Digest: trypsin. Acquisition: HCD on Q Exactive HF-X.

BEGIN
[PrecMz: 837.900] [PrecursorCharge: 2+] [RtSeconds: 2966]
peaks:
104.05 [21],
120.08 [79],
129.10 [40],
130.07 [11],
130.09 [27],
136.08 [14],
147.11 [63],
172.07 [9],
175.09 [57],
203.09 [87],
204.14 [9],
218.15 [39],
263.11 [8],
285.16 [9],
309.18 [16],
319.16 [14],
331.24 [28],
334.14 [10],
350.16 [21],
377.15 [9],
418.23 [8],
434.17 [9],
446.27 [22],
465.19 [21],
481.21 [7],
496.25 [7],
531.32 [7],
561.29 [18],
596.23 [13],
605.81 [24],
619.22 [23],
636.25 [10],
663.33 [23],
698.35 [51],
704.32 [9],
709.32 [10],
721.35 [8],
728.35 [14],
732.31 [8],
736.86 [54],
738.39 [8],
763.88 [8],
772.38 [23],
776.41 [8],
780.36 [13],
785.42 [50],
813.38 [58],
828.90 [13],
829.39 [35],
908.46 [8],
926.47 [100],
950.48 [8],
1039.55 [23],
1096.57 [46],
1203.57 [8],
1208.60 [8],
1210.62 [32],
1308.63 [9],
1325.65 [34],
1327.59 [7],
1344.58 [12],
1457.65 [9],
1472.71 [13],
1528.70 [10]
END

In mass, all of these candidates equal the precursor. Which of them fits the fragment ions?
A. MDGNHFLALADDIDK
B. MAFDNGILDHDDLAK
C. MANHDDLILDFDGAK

Option B.

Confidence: 90%
Peaks accounted for:
ion	m/z
immonium M	104.05
immonium F	120.08
y_1-H2O	129.10
y_1-NH3	130.09
y_1	147.11
internal NG	172.07
a_2	175.09
b_2	203.09
y_2	218.15
internal FD	263.11
internal NGI	285.16
y_3	331.24
internal AFD	334.14
b_3	350.16
internal FDN	377.15
internal FDNG	434.17
y_4	446.27
b_4	465.19
internal LDHD	481.21
y_5	561.29
y_11++	605.81
b_6-NH3	619.22
b_6	636.25
y_12++	663.33
y_6	698.35
y_13-NH3++	728.35
b_7-NH3	732.31
y_13++	736.86
y_14++	772.38
y_7	813.38
precursor-H2O++	828.90
precursor-NH3++	829.39
y_8-H2O	908.46
y_8	926.47
y_9	1039.55
y_10	1096.57
y_11	1210.62
y_12-NH3	1308.63
y_12	1325.65
b_12	1344.58
b_13	1457.65
y_13	1472.71
b_14	1528.70